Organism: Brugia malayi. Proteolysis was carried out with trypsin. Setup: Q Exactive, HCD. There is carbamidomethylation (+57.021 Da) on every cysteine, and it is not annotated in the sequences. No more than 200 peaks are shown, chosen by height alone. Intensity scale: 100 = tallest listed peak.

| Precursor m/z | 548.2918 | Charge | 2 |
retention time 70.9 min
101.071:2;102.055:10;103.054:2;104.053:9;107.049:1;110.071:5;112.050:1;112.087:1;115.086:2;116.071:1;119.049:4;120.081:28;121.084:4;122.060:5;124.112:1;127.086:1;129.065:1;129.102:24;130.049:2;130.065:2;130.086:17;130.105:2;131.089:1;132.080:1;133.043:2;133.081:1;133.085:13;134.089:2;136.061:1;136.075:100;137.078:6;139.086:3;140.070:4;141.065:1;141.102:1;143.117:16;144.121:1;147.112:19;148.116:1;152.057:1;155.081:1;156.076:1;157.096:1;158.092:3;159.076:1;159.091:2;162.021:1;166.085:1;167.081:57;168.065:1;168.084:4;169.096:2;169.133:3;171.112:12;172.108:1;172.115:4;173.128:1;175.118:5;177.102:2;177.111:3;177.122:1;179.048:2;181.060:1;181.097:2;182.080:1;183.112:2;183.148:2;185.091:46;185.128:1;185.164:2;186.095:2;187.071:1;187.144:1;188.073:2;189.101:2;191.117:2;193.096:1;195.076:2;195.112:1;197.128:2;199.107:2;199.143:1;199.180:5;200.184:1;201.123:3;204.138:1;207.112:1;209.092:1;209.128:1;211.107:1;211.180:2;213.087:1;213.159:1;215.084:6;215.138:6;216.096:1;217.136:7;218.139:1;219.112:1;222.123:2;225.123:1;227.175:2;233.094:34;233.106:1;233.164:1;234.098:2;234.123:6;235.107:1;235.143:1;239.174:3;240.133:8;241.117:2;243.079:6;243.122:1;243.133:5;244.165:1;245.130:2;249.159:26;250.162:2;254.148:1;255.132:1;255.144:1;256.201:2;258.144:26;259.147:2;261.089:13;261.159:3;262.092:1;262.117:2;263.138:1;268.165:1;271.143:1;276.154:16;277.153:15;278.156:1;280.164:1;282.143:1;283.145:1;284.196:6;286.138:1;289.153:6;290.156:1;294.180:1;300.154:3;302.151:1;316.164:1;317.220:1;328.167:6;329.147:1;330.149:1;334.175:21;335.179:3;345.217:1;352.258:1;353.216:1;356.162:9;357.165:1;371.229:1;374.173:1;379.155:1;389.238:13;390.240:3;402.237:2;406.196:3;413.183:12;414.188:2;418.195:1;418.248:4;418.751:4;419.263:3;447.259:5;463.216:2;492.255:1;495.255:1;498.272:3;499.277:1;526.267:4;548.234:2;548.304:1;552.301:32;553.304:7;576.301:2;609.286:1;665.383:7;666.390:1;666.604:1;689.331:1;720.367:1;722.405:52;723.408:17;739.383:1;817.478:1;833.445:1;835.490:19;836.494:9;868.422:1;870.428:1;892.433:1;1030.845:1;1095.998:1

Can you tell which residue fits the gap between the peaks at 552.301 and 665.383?
The observed gap, 113.082, agrees with the residue mass of leucine or isoleucine (L/I), 113.084.

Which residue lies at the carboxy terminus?
Residue: lysine (K).

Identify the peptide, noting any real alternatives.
{"EMIGIYLEK": "99%"}

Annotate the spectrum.
102.055: a1 | 104.053: imm M | 129.102: y1-H2O | 130.086: y1-NH3 | 131.089: y1-NH3 iso1 | 136.075: imm Y | 137.078: imm Y iso1 | 143.117: IG-CO internal | 144.121: IG-CO internal iso1 | 147.112: y1 | 148.116: y1 iso1 | 171.112: IG internal | 215.138: LE-CO internal | 217.136: MI-CO internal | 218.139: MI-CO internal iso1 | 225.123: LE-H2O internal | 233.094: a2 | 234.098: a2 iso1 | 243.079: b2-H2O | 243.133: LE internal | 245.130: MI internal | 249.159: IY-CO internal | 250.162: IY-CO internal iso1 | 258.144: y2-H2O | 259.147: y2-H2O iso1 | 261.089: b2 | 262.092: b2 iso1 | 276.154: y2 | 277.153: IY internal | 278.156: IY internal iso1 | 284.196: IGI internal | 302.151: MIG internal | 334.175: GIY internal | 335.179: GIY internal iso1 | 356.162: b3-H2O | 357.165: b3-H2O iso1 | 371.229: y3-H2O | 374.173: b3 | 389.238: y3 | 390.240: IYL internal | 406.196: YLE internal | 413.183: b4-H2O | 414.188: b4-H2O iso1 | 418.248: y7++ | 418.751: y7++ iso1 | 447.259: IGIY internal | 526.267: b5-H2O | 552.301: y4 | 553.304: y4 iso1 | 665.383: y5 | 666.390: y5 iso1 | 689.331: b6-H2O | 722.405: y6 | 723.408: y6 iso1 | 817.478: y7-H2O | 835.490: y7 | 836.494: y7 iso1

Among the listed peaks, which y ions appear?
y1, y2, y3, y4, y5, y6 and y7.

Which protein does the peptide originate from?
Innexin (Bma-inx-12, A0A4E9FVW7), residues 318 to 326.